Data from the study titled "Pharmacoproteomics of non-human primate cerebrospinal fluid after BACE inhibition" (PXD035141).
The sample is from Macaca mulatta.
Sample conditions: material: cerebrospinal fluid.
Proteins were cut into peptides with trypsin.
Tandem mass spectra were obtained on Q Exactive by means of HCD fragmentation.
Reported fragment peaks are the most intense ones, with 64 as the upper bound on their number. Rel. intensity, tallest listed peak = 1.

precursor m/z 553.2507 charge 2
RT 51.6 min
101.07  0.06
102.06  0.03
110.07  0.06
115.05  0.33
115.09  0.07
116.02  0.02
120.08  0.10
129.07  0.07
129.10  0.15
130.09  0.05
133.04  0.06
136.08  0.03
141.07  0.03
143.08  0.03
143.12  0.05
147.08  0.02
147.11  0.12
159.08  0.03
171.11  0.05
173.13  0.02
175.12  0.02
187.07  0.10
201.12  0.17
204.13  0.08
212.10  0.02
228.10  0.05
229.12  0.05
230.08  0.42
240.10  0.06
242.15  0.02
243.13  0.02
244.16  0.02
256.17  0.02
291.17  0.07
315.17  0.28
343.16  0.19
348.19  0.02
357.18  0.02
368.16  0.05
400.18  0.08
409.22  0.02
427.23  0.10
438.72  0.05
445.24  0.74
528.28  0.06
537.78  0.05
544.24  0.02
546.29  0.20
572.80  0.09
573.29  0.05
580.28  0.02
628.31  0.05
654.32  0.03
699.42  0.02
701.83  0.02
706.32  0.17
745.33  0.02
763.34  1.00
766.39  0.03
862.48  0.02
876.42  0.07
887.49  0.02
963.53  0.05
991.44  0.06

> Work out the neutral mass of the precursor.
(m/z − 1.00728) × 2 = 1104.487 Da.

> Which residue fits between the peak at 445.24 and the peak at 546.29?
Gap 101.05: threonine (T), residue mass 101.05.

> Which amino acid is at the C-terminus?
The residue is lysine (K).

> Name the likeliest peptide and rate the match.
[+43.0058]-ADIGC[+57.0215]TPGSGK
Posterior probability: 90%

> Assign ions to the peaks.
115.05 b(1)+; 129.10 y(1)-H2O+; 130.09 y(1)-NH3+; 133.04 imm(C(cam)); 143.12 internal IG-CO; 147.11 y(1)+; 171.11 internal IG; 201.12 internal DI-CO; 204.13 y(2)+; 229.12 internal DI; 230.08 b(2)+; 291.17 y(3)+; 315.17 a(3)+; 343.16 b(3)+; 348.19 y(4)+; 400.18 b(4)+; 427.23 y(5)-H2O+; 438.72 y(9)++; 445.24 y(5)+; 528.28 y(6)-H2O+; 546.29 y(6)+; 706.32 y(7)+; 745.33 y(8)-H2O+; 763.34 y(8)+; 876.42 y(9)+